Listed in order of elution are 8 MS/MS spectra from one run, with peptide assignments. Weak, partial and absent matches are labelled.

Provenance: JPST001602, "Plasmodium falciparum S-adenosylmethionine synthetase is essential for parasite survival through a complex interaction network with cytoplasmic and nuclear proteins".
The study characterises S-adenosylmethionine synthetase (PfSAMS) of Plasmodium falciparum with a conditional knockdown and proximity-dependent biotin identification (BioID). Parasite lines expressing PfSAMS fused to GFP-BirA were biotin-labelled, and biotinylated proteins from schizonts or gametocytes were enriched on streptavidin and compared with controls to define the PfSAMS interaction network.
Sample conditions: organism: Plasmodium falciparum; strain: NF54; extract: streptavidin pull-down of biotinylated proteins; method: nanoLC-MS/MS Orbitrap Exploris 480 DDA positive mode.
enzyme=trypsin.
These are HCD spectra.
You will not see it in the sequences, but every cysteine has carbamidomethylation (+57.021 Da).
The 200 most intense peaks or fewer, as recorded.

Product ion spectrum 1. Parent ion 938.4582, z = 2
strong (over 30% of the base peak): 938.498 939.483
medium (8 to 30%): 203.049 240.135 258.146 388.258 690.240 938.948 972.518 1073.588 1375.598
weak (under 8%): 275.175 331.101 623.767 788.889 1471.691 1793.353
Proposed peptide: [+42.0106]-CEKDDITVNEEILQK
Certainty: 99%
Cleavages seen: 6 of 14
Order taken from the database: E2-D5, T7-E10, E11-I12, Q14-K15
Matched peaks: y2 = 275.175, y3 = 388.258, y9 = 1073.588, b1 = 203.049, b5 = 690.240, b10++ = 623.767, y2-NH3 = 258.146

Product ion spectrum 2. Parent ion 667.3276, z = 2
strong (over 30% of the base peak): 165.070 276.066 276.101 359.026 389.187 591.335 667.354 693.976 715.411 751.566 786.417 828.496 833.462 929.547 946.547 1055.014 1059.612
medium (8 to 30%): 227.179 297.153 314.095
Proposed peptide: DCETLGEILAGR
Certainty: 90%
Cleavages seen: 4 of 11
Order taken from the database: D1-C2, G6-R12
Matched peaks: y7 = 715.411, y8 = 828.496, y9 = 929.547, b2 = 276.066
Apparently also in the isolation window: M[+15.9949]QLLEIITTEK, 2+, precursor 667.87. Ions: b2 = 276.101, b3 = 389.187, y5 = 591.335, y7 = 833.462, y8 = 946.547

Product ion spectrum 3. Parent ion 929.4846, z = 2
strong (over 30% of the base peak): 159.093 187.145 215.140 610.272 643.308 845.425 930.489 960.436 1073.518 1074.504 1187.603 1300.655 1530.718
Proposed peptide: TLLTENIIDEENNAIR
Certainty: 90%
Cleavages seen: 6 of 15
Order taken from the database: T1-L2, T4-E5, N6-I7, E10-R16
Matched peaks: y7 = 845.425, y8 = 960.436, y9 = 1073.518, y11 = 1300.655, y13 = 1530.718, b2 = 215.140, a2 = 187.145

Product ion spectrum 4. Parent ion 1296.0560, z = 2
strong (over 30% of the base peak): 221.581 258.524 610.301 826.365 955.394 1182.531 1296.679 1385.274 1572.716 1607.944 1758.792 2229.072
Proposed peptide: NSWGSDWGEGGYINLETDENGYK
Certainty: 60%
Not ruled out: anything else (prob. 40%)
Matched peaks: y7 = 826.365, y8 = 955.394, y10 = 1182.531, y14 = 1572.716, y16 = 1758.792

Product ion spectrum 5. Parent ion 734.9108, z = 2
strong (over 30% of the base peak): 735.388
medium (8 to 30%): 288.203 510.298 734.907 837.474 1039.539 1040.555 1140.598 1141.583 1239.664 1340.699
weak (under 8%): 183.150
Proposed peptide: KTVTAMDIVYSLK
Certainty: 99%
Cleavages seen: 6 of 12
Order taken from the database: A5-M6, D7-V9, Y10-K13
Matched peaks: y4 = 510.298, y7 = 837.474, y9 = 1039.539, y10 = 1140.598, y11 = 1239.664, y12 = 1340.699, parent++ = 734.907

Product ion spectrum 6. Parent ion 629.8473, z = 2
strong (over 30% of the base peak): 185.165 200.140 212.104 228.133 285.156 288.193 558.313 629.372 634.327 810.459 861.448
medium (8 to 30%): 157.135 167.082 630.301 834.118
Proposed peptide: NLGINIMNLEK
Certainty: 90%
Cleavages seen: 4 of 10
Order taken from the database: N1-L2, N5-I6, M7-K11
Matched peaks: y5 = 634.327, y7 = 861.448, b2 = 228.133, b3 = 285.156, a2 = 200.140

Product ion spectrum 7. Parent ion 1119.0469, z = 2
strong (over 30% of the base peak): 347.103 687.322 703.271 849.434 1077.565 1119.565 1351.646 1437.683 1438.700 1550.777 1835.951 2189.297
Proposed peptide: GECINLISCIVEDNSSSLVK
Certainty: 60%
Not ruled out: anything else (prob. 40%)
Matched peaks: y8 = 849.434, y13 = 1437.683, y14 = 1550.777, b3 = 347.103

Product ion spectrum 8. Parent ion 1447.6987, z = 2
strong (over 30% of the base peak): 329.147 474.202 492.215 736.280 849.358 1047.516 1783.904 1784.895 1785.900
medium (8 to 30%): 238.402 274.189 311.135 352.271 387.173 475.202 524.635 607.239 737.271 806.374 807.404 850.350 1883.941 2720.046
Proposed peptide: [+42.0106]-ANTYDELYVPLSYYILQNEGGNTSK
Certainty: 90%
Cleavages seen: 8 of 24
Order taken from the database: A1-T3, Y8-V9, P10-I15, L16-Q17, N18-K25
Matched peaks: y8 = 806.374, y10 = 1047.516, y16 = 1783.904, b3 = 329.147, b4 = 492.215, b5 = 607.239, b6 = 736.280, b7 = 849.358, b3-H2O = 311.135, b4-H2O = 474.202, b4-H2O iso1 = 475.202